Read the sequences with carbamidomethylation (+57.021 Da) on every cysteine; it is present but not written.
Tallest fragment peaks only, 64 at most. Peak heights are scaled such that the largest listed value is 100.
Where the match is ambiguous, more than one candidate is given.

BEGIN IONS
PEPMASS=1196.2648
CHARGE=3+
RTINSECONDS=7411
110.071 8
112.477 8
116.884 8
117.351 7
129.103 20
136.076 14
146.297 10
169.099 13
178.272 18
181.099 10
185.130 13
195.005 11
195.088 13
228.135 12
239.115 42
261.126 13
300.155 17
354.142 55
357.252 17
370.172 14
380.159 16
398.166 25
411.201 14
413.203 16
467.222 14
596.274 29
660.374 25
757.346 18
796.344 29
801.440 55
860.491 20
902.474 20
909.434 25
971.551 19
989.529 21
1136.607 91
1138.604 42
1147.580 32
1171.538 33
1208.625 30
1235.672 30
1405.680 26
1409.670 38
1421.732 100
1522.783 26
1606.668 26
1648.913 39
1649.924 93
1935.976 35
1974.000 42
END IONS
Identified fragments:
801.440 y7
902.474 y8
1147.580 y11
1409.670 y13
1522.783 y14
1208.625 y22 2+
239.115 b2
354.142 b3
467.222 b4
596.274 b5
796.344 b7
909.434 b8
1171.538 b10
129.103 y1-H2O
300.155 int(DLA)
413.203 int(PSID)
110.071 immonium H
Call: THDIEAEIFDLAEKPLNQLDFSGTTPSIDEIK (prob. 90%)
Theoretical neutral mass: 3585.7726 Da
Mass error: -0.0 ppm
Bonds covered: 12 of 31
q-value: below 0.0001
Measured neutral mass: 3585.773 Da
Order not shown by the fragments: T1-H2, A6-E7, F9-D10, L11-Q18, D20-F21, S22-T24, P26-K32

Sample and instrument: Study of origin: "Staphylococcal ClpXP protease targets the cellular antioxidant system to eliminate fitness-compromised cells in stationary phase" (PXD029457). Species of origin: Staphylococcus aureus. The study asks how Staphylococcus aureus maintains population fitness in stationary phase after growth with excess glucose, proposing that acetate-induced protein damage triggers ClpXP-dependent cell death by degrading antioxidant capacity. Proteomes of a clpP mutant and wild type were compared in stationary phase, with three biological replicates per group. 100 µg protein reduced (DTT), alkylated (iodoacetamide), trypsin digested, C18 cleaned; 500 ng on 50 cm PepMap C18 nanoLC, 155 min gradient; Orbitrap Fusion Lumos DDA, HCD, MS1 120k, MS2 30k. Protein digestion was performed with trypsin. Instrument of acquisition: Orbitrap Fusion Lumos.